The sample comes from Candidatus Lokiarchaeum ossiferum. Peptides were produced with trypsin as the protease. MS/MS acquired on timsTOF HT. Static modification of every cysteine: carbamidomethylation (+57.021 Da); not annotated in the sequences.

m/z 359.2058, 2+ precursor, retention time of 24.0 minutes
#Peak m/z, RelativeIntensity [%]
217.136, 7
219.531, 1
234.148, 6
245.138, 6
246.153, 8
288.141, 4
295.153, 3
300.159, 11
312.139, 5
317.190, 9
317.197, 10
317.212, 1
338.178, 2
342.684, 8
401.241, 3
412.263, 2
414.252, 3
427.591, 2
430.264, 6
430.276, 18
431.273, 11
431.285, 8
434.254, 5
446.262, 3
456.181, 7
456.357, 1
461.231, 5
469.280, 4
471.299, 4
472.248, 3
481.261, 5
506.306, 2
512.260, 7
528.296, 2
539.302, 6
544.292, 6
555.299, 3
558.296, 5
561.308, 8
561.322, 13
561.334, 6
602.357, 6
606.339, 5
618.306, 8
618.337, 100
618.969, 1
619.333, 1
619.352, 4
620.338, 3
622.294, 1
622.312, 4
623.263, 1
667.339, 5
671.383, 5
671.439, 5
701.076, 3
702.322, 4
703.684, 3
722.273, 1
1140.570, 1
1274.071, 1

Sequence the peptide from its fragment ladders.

The precursor has m/z 359.2058 and charge 2+, which gives a neutral mass of 716.397 Da.

y series, reading in from the C-terminus, initial value water plus a proton (19.018):
y2 246.153: +227.135 = maybe A + R, or L/I + N, or Q + V; order not shown
y3 317.190: +71.037 = A
y4 430.276: +113.086 = L/I
y5 561.322: +131.046 = M
y6 618.337: +57.015 = G
Last y ion to whole peptide (MH+): 99.07 = V

Putting the steps together: VGMLA[227.135 Da]. This is not a full sequence. L stands for leucine or isoleucine, which have the same mass.

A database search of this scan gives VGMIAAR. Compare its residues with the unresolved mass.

Gap 227.135 -> AR (227.138)
The whole peptide comes to 716.400 Da, against 716.397 measured.

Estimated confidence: very strong
Assigned peaks: 246.15 y2+; 317.19 y3+; 430.28 y4+; 561.32 y5+; 618.34 y6+; 288.14 b3+; 412.26 y4-H2O+; 544.29 y5-NH3+